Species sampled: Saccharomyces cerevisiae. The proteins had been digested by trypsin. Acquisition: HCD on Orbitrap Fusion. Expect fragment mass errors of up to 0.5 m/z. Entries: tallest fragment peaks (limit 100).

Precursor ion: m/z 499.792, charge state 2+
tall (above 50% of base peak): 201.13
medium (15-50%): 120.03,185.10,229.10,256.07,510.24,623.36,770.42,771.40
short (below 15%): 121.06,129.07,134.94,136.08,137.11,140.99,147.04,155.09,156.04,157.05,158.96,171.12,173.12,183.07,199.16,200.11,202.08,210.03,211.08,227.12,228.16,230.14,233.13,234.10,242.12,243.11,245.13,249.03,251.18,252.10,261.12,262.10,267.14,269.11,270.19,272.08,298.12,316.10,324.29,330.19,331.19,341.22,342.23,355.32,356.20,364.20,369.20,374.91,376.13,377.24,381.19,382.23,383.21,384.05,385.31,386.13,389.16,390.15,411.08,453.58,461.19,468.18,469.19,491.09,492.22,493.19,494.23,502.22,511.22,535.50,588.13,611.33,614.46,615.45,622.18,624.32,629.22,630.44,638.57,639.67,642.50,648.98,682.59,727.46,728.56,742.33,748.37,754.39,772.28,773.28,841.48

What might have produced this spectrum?
DLFLQLNK[+8.0142]
How sure: high, 99%
Competing matches: none

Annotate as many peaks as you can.
y1 = 155.09, y2 = 269.11, y3 = 382.23, y4 = 510.24, y5 = 623.36, y6 = 770.42, b2 = 229.10, b3 = 376.13, y1-H2O = 137.11, y3-H2O = 364.20, a2 = 201.13, F immonium = 120.03, y4 13C = 511.22, y5 13C = 624.32, y6 13C = 771.40

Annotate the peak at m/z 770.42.
The annotation at m/z 770.42 is y6, which stands for the last 6 residues (FLQLNK), charge 1+.

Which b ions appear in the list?
b2 and b3.

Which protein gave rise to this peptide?
Phosphatidylinositol 4-kinase STT4 (STT4, P37297), residues 1302 to 1309.